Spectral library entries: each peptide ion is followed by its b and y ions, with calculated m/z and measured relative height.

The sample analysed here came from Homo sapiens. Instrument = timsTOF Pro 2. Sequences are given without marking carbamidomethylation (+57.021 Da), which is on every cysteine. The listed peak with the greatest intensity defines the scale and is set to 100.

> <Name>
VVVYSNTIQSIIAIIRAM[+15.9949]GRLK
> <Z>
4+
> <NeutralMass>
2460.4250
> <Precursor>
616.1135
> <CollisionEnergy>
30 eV
| m/z (Th) | RA | annotation |
| ---: | ---: | ---: |
| 298.213 | 33 | b3 |
| 416.298 | 16 | y3 |
| 461.276 | 25 | b4 |
| 537.334 | 32 | y9^2+ |
| 548.308 | 12 | b5 |
| 572.853 | 80 | y10^2+ |
| 629.395 | 45 | y11^2+ |
| 662.351 | 17 | b6 |
| 685.937 | 9 | y12^2+ |
| 691.392 | 21 | y6 |
| 729.453 | 30 | y13^2+ |
| 763.398 | 23 | b7 |
| 793.482 | 100 | y14^2+ |
| 850.024 | 17 | y15^2+ |
| 876.483 | 39 | b8 |
| 900.548 | 12 | y16^2+ |
| 957.570 | 16 | y17^2+ |
| 960.577 | 17 | y8 |
| 1001.086 | 21 | y18^2+ |
| 1082.617 | 17 | y19^2+ |
| 1091.573 | 23 | b10 |
END

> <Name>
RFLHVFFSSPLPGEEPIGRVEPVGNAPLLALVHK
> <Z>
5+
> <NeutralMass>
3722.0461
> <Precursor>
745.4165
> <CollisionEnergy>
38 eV
| m/z (Th) | RA | annotation |
| ---: | ---: | ---: |
| 277.664 | 53 | b4^2+ |
| 284.172 | 83 | y2 |
| 327.198 | 90 | b5^2+ |
| 340.726 | 46 | y6^2+ |
| 400.732 | 84 | b6^2+ |
| 417.261 | 35 | b3 |
| 445.795 | 98 | y8^2+ |
| 474.266 | 66 | b7^2+ |
| 481.313 | 54 | y9^2+ |
| 496.324 | 44 | y4 |
| 517.782 | 85 | b8^2+ |
| 538.335 | 67 | y10^2+ |
| 554.320 | 100 | b4 |
| 561.298 | 71 | b9^2+ |
| 567.361 | 47 | y5 |
| 609.825 | 35 | b10^2+ |
| 653.388 | 60 | b5 |
| 666.367 | 84 | b11^2+ |
| 680.445 | 58 | y6 |
| 714.893 | 39 | b12^2+ |
| 743.404 | 66 | b13^2+ |
| 793.529 | 35 | y7 |
| 800.457 | 36 | b6 |
| 807.925 | 73 | b14^2+ |
| 872.446 | 83 | b15^2+ |
| 890.582 | 68 | y8 |
| 942.065 | 39 | y18^2+ |
| 947.525 | 88 | b7 |
| 961.619 | 51 | y9 |
| 990.591 | 54 | y19^2+ |
| 1034.557 | 42 | b8 |
| 1055.113 | 44 | y20^2+ |
| 1075.662 | 42 | y10 |
| 1119.634 | 90 | y21^2+ |
| 1121.589 | 32 | b9 |
| 1132.684 | 47 | y11 |
| 1148.145 | 55 | y22^2+ |
| 1196.671 | 68 | y23^2+ |
| 1198.131 | 80 | b21^2+ |
| 1231.752 | 67 | y12 |
| 1246.658 | 36 | b22^2+ |
| 1324.703 | 40 | b24^2+ |
| 1331.726 | 19 | b11 |
END

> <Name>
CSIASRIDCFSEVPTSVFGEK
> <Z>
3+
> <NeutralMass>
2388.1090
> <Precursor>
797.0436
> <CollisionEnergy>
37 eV
| m/z (Th) | RA | annotation |
| ---: | ---: | ---: |
| 248.070 | 28 | b2 |
| 432.191 | 27 | b4 |
| 432.727 | 89 | y8^2+ |
| 480.245 | 30 | y4 |
| 482.261 | 45 | y9^2+ |
| 532.237 | 37 | b9^2+ |
| 605.771 | 38 | b10^2+ |
| 649.287 | 35 | b11^2+ |
| 666.346 | 25 | y6 |
| 675.324 | 31 | b6 |
| 713.808 | 27 | b12^2+ |
| 763.342 | 39 | b13^2+ |
| 767.393 | 39 | y7 |
| 788.408 | 25 | b7 |
| 857.903 | 39 | y15^2+ |
| 864.446 | 100 | y8 |
| 903.435 | 31 | b8 |
| 935.954 | 35 | y16^2+ |
| 963.515 | 19 | y9 |
| 979.470 | 35 | y17^2+ |
| 1014.988 | 25 | y18^2+ |
| 1057.488 | 34 | b19^2+ |
| 1063.466 | 17 | b9 |
| 1071.530 | 38 | y19^2+ |
| 1092.557 | 23 | y10 |
| 1115.046 | 31 | y20^2+ |
| 1179.589 | 16 | y11 |
| 1297.566 | 26 | b11 |
| 1426.609 | 20 | b12 |
| 1525.677 | 8 | b13 |
END

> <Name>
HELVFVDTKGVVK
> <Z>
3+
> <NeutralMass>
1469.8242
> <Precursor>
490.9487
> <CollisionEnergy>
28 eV
| m/z (Th) | RA | annotation |
| ---: | ---: | ---: |
| 380.193 | 78 | b3 |
| 402.271 | 55 | y4 |
| 479.261 | 91 | b4 |
| 530.366 | 41 | y5 |
| 546.327 | 25 | y10^2+ |
| 563.798 | 100 | b10^2+ |
| 602.869 | 70 | y11^2+ |
| 613.332 | 50 | b11^2+ |
| 626.330 | 72 | b5 |
| 631.414 | 21 | y6 |
| 725.398 | 47 | b6 |
| 746.441 | 53 | y7 |
| 840.425 | 42 | b7 |
| 845.509 | 14 | y8 |
| 941.473 | 36 | b8 |
| 1091.646 | 24 | y10 |
| 1126.589 | 56 | b10 |
END

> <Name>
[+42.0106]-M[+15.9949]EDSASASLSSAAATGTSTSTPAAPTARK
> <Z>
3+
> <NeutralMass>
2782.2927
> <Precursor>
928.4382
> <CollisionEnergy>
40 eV
| m/z (Th) | RA | annotation |
| ---: | ---: | ---: |
| 319.096 | 71 | b2 |
| 406.243 | 90 | y8^2+ |
| 434.123 | 96 | b3 |
| 475.299 | 54 | y4 |
| 521.155 | 69 | b4 |
| 572.352 | 43 | y5 |
| 592.192 | 66 | b5 |
| 679.224 | 52 | b6 |
| 723.881 | 68 | y15^2+ |
| 750.261 | 17 | b7 |
| 794.918 | 72 | y17^2+ |
| 811.478 | 31 | y8 |
| 830.437 | 36 | y18^2+ |
| 837.293 | 27 | b8 |
| 873.953 | 92 | y19^2+ |
| 917.469 | 73 | y20^2+ |
| 974.011 | 59 | y21^2+ |
| 1017.527 | 87 | y22^2+ |
| 1037.409 | 57 | b10 |
| 1053.045 | 67 | y23^2+ |
| 1096.561 | 74 | y24^2+ |
| 1100.606 | 58 | y11 |
| 1132.080 | 57 | y25^2+ |
| 1175.596 | 68 | y26^2+ |
| 1233.109 | 36 | y27^2+ |
| 1288.686 | 8 | y13 |
| 1297.631 | 100 | y28^2+ |
END

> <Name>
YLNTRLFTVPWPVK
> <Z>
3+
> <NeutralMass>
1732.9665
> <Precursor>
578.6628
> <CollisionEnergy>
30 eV
| m/z (Th) | RA | annotation |
| ---: | ---: | ---: |
| 246.181 | 11 | y2 |
| 277.155 | 42 | b2 |
| 313.687 | 60 | y5^2+ |
| 324.677 | 64 | b5^2+ |
| 343.234 | 39 | y3 |
| 391.198 | 23 | b3 |
| 454.753 | 52 | b7^2+ |
| 505.277 | 49 | b8^2+ |
| 529.313 | 55 | y4 |
| 621.872 | 18 | y10^2+ |
| 626.366 | 100 | y5 |
| 648.346 | 43 | b5 |
| 672.395 | 49 | y11^2+ |
| 725.434 | 42 | y6 |
| 729.417 | 69 | y12^2+ |
| 761.430 | 43 | b6 |
| 785.959 | 55 | y13^2+ |
| 826.482 | 26 | y7 |
| 908.499 | 40 | b7 |
| 1009.547 | 39 | b8 |
| 1108.615 | 37 | b9 |
END

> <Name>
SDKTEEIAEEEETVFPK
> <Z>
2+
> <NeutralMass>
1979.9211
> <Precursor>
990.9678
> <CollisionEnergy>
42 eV
| m/z (Th) | RA | annotation |
| ---: | ---: | ---: |
| 244.166 | 96 | y2 |
| 331.161 | 83 | b3 |
| 391.234 | 20 | y3 |
| 561.251 | 70 | b5 |
| 874.415 | 100 | b8 |
| 1003.458 | 73 | b9 |
| 1107.521 | 36 | y9 |
| 1178.558 | 75 | y10 |
| 1291.642 | 76 | y11 |
| 1420.684 | 37 | y12 |
| 1491.633 | 42 | b13 |
| 1650.775 | 47 | y14 |
END

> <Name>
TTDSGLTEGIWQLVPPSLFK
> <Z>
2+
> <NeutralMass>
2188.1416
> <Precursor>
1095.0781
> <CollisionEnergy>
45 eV
| m/z (Th) | RA | annotation |
| ---: | ---: | ---: |
| 294.181 | 62 | y2 |
| 407.265 | 62 | y3 |
| 462.183 | 50 | b5 |
| 575.267 | 62 | b6 |
| 591.350 | 31 | y5 |
| 688.403 | 72 | y6 |
| 787.471 | 62 | y7 |
| 805.357 | 70 | b8 |
| 862.379 | 20 | b9 |
| 900.555 | 45 | y8 |
| 975.463 | 100 | b10 |
| 1028.614 | 58 | y9 |
| 1161.542 | 53 | b11 |
| 1214.693 | 12 | y10 |
| 1289.601 | 40 | b12 |
| 1327.777 | 25 | y11 |
| 1384.799 | 22 | y12 |
| 1402.685 | 44 | b13 |
| 1501.753 | 31 | b14 |
| 1513.841 | 50 | y13 |
| 1614.889 | 53 | y14 |
END

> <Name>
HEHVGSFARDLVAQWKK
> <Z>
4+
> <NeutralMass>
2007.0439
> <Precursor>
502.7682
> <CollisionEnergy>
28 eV
| m/z (Th) | RA | annotation |
| ---: | ---: | ---: |
| 267.109 | 70 | b2 |
| 275.208 | 77 | y2 |
| 324.148 | 68 | b6^2+ |
| 330.695 | 60 | y5^2+ |
| 404.168 | 100 | b3 |
| 461.287 | 48 | y3 |
| 503.236 | 52 | b4 |
| 568.765 | 82 | b10^2+ |
| 572.335 | 50 | y9^2+ |
| 589.346 | 37 | y4 |
| 607.854 | 62 | y10^2+ |
| 625.307 | 67 | b11^2+ |
| 647.290 | 34 | b6 |
| 660.383 | 20 | y5 |
| 674.841 | 88 | b12^2+ |
| 710.360 | 56 | b13^2+ |
| 724.904 | 64 | y12^2+ |
| 753.415 | 71 | y13^2+ |
| 759.451 | 42 | y6 |
| 774.389 | 31 | b14^2+ |
| 802.949 | 40 | y14^2+ |
| 987.562 | 36 | y8 |
| 1136.523 | 21 | b10 |
| 1249.607 | 10 | b11 |
END

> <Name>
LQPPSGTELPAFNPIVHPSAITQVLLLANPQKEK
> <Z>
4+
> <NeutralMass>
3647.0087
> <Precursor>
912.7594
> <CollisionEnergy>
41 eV
| m/z (Th) | RA | annotation |
| ---: | ---: | ---: |
| 242.150 | 79 | b2 |
| 520.809 | 74 | y9^2+ |
| 626.885 | 70 | y11^2+ |
| 629.362 | 45 | y5 |
| 743.405 | 88 | y6 |
| 814.442 | 70 | y7 |
| 925.541 | 100 | y17^2+ |
| 927.526 | 92 | y8 |
| 1040.610 | 47 | y9 |
| 1148.673 | 61 | y21^2+ |
| 1248.168 | 88 | b24^2+ |
| 1352.684 | 37 | b13 |
| 1484.337 | 53 | y27^2+ |
END

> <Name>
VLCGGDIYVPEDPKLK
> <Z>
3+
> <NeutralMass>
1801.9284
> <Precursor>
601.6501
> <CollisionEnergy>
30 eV
| m/z (Th) | RA | annotation |
| ---: | ---: | ---: |
| 213.160 | 24 | b2 |
| 260.197 | 4 | y2 |
| 373.190 | 6 | b3 |
| 601.345 | 23 | y10^2+ |
| 687.369 | 28 | y12^2+ |
| 715.880 | 100 | y13^2+ |
| 772.377 | 19 | b14^2+ |
| 795.895 | 19 | y14^2+ |
| 852.437 | 26 | y15^2+ |
END

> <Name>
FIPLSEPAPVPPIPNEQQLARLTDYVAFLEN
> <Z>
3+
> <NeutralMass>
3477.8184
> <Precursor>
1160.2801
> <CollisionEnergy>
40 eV
| m/z (Th) | RA | annotation |
| ---: | ---: | ---: |
| 522.256 | 92 | y4 |
| 558.329 | 94 | b5 |
| 687.371 | 59 | b6 |
| 692.361 | 73 | y6 |
| 1051.582 | 45 | b10 |
| 1117.576 | 94 | y19^2+ |
| 1394.239 | 73 | b25^2+ |
| 1443.774 | 100 | b26^2+ |
END

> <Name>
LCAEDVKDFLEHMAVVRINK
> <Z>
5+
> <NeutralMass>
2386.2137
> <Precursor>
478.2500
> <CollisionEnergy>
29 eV
| m/z (Th) | RA | annotation |
| ---: | ---: | ---: |
| 530.341 | 50 | y4 |
| 629.409 | 55 | y5 |
| 728.478 | 83 | y6 |
| 799.515 | 100 | y7 |
| 930.555 | 34 | y8 |
END